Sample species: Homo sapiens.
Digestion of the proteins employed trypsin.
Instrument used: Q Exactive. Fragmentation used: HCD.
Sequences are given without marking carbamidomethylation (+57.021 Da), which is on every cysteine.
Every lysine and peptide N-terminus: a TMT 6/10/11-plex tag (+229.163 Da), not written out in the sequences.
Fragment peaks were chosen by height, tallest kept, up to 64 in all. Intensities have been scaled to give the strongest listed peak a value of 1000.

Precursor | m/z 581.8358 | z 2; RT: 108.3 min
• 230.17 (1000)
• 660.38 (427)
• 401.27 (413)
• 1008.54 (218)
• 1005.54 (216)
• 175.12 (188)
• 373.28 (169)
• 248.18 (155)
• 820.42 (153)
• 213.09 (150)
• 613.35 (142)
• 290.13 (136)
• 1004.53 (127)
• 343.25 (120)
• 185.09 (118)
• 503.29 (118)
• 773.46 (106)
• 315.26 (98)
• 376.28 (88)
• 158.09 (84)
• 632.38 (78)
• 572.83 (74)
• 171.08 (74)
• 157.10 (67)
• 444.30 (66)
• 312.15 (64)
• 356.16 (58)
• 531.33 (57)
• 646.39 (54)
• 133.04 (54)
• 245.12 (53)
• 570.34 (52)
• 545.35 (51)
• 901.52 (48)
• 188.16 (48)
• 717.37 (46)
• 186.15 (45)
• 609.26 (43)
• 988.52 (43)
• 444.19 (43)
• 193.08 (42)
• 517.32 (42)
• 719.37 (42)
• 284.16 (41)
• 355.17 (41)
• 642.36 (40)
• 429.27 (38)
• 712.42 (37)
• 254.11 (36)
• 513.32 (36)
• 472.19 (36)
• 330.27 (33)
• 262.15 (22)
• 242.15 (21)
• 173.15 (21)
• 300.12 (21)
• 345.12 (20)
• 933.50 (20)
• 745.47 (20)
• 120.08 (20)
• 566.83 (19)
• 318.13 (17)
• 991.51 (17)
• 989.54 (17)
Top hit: LTSEIQSR
Chance of being right: 0.99
Formula: C46[13C]4H88N13[15N]O17 | Intensity explained: 47% | Bond coverage: 7 of 7 | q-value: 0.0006 | From protein: N-alpha-acetyltransferase 25, NatB auxiliary subunit (NAA25, Q14CX7) | Organism: Homo sapiens | Observed mass: 1161.657 Da | Stretches of unproven order: none
Peak assignments:
• 230.17 (1000) <intact tag>
• 660.38 (427) <b4>
• 401.27 (413) <?>
• 1008.54 (218) <?>
• 1005.54 (216) <?>
• 175.12 (188) <y1>
• 373.28 (169) <?>
• 248.18 (155) <?>
• 820.42 (153) <y7>
• 213.09 (150) <?>
• 613.35 (142) <?>
• 290.13 (136) <?>
• 1004.53 (127) <?>
• 343.25 (120) <b1>
• 185.09 (118) <?>
• 503.29 (118) <y4>
• 773.46 (106) <b5>
• 315.26 (98) <a1>
• 376.28 (88) <?>
• 158.09 (84) <y1-NH3>
• 632.38 (78) <a4>
• 572.83 (74) <prec-H2O++>
• 171.08 (74) <?>
• 157.10 (67) <?>
• 444.30 (66) <b2>
• 312.15 (64) <?>
• 356.16 (58) <?>
• 531.33 (57) <b3>
• 646.39 (54) <?>
• 133.04 (54) <?>
• 245.12 (53) <y2-NH3>
• 570.34 (52) <?>
• 545.35 (51) <?>
• 901.52 (48) <b6>
• 188.16 (48) <?>
• 717.37 (46) <?>
• 186.15 (45) <?>
• 609.26 (43) <?>
• 988.52 (43) <?>
• 444.19 (43) <?>
• 193.08 (42) <?>
• 517.32 (42) <?>
• 719.37 (42) <y6>
• 284.16 (41) <?>
• 355.17 (41) <?>
• 642.36 (40) <b4-H2O>
• 429.27 (38) <?>
• 712.42 (37) <?>
• 254.11 (36) <?>
• 513.32 (36) <b3-H2O>
• 472.19 (36) <?>
• 330.27 (33) <?>
• 262.15 (22) <y2>
• 242.15 (21) <?>
• 173.15 (21) <?>
• 300.12 (21) <internal TSE-H2O>
• 345.12 (20) <?>
• 933.50 (20) <?>
• 745.47 (20) <a5>
• 120.08 (20) <?>
• 566.83 (19) <?>
• 318.13 (17) <internal TSE>
• 991.51 (17) <?>
• 989.54 (17) <?>